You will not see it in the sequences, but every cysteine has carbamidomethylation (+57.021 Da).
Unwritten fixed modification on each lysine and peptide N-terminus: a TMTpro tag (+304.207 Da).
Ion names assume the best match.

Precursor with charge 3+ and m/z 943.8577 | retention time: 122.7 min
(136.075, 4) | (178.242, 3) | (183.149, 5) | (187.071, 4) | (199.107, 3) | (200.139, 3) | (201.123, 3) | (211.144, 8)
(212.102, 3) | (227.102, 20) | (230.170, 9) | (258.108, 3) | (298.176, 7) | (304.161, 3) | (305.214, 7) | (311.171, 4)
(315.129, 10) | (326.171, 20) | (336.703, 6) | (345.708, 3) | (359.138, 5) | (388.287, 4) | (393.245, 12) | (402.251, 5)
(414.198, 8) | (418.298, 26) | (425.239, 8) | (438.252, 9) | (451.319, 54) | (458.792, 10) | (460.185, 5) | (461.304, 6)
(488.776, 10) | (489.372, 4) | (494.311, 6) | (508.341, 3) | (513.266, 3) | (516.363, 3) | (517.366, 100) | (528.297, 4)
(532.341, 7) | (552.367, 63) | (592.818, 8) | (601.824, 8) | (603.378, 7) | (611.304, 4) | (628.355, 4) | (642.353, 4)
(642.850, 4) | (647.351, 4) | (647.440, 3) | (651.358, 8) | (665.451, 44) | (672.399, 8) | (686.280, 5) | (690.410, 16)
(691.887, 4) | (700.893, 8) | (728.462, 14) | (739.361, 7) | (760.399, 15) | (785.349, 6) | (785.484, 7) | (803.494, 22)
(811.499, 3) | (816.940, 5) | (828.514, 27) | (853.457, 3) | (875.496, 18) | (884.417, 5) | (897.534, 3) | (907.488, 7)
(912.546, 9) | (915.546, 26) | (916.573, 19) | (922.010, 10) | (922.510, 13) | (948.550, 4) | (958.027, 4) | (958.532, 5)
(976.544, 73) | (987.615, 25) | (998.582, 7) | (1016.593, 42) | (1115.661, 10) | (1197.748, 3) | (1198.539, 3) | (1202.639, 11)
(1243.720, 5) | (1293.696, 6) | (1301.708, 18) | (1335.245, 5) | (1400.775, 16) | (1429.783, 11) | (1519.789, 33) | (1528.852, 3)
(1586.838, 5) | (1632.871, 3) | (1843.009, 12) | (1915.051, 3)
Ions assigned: 136.075 = Y immonium; 187.071 = int(GE); 199.107 = int(TP); 201.123 = int(VT); 212.102 = int(PN); 227.102 = int(PE); 258.108 = int(EQ); 305.214 = intact tag; 311.171 = int(VPN); 315.129 = int(GEQ); 326.171 = int(PEV); 359.138 = int(PNM[Oxidation]); 414.198 = int(VGEQ); 418.298 = b1; 425.239 = int(PEVV); 451.319 = y1; 460.185 = int(PNM[Oxidation]T); 489.372 = a2; 517.366 = b2; 552.367 = y2; 611.304 = int(PEVVGE); 647.440 = y3-H2O; 665.451 = y3; 686.280 = int(PNM[Oxidation]TPE); 728.462 = b4; 811.499 = b5-CH4SO; 828.514 = y4; 875.496 = b5; 897.534 = y5-H2O; 912.546 = b6-CH4SO; 915.546 = y5; 948.550 = a6; 958.532 = b6-H2O; 976.544 = b6; 998.582 = y6-H2O; 1016.593 = y6; 1115.661 = y7; 1202.639 = b8; 1243.720 = y8; 1301.708 = b9; 1400.775 = b10; 1429.783 = y10; 1528.852 = y11; 1586.838 = b12
Best hit: LVPNM[Oxidation]TPEVVGEQVTSYLTK
Probability correct: 99%
Modified residues: oxidation on M5; Chemical formula: C114[13C]14H211N25[15N]4O39S; Calculated monoisotopic mass: 2828.5491 Da; Mass error: +0.8 ppm; Bond coverage: 16 of 19; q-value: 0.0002; Source protein: Cytosolic non-specific dipeptidase (CNDP2, Q96KP4); Precursor neutral mass: 2828.551 Da; Residues the ladder does not order: P3-N4, P7-E8, G11-E12

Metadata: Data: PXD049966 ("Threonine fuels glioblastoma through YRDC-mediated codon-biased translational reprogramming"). Species of origin: Homo sapiens. Sample conditions: strain: GSC456; material: glioblastoma stem cells; health: glioblastoma; fraction: 04. The proteins underwent trypsin digestion. Instrument = Orbitrap Fusion Lumos; fragmentation = HCD.